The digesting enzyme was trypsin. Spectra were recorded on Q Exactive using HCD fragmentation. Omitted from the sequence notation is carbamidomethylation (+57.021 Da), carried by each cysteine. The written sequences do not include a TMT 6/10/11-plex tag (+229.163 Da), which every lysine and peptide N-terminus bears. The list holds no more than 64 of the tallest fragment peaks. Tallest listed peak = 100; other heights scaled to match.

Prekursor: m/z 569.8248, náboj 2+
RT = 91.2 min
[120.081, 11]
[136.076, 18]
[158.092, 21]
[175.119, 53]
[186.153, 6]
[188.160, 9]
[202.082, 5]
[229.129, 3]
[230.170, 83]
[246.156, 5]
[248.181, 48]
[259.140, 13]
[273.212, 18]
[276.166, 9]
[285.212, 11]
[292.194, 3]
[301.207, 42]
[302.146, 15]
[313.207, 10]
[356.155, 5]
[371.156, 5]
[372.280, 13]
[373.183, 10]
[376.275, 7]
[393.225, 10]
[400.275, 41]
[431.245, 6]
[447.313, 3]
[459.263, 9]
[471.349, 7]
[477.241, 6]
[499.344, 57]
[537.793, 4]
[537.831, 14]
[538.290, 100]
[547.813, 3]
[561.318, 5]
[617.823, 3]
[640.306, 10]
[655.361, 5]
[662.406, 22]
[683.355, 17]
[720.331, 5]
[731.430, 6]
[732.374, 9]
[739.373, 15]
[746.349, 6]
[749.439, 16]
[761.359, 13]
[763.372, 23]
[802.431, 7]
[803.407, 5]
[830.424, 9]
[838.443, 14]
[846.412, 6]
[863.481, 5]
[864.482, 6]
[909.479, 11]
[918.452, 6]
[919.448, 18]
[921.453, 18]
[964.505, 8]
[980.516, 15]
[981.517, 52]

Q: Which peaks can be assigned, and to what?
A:
| m/z | ion |
|---|---|
| 175.119 | y1 |
| 276.166 | y2 |
| 477.241 | y4 |
| 640.306 | y5 |
| 739.373 | y6 |
| 838.443 | y7 |
| 301.207 | b1 |
| 400.275 | b2 |
| 499.344 | b3 |
| 662.406 | b4 |
| 749.439 | b5 |
| 863.481 | b6 |
| 158.092 | y1-17 |
| 259.140 | y2-17 |
| 373.183 | y3-17 |
| 731.430 | b5-18 |
| 273.212 | a1 |
| 372.280 | a2 |
| 471.349 | a3 |
| 136.076 | Y immonium |
| 230.170 | tag ion |
| 864.482 | b6 isotope |

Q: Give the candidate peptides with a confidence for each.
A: AVVYSNTR 99%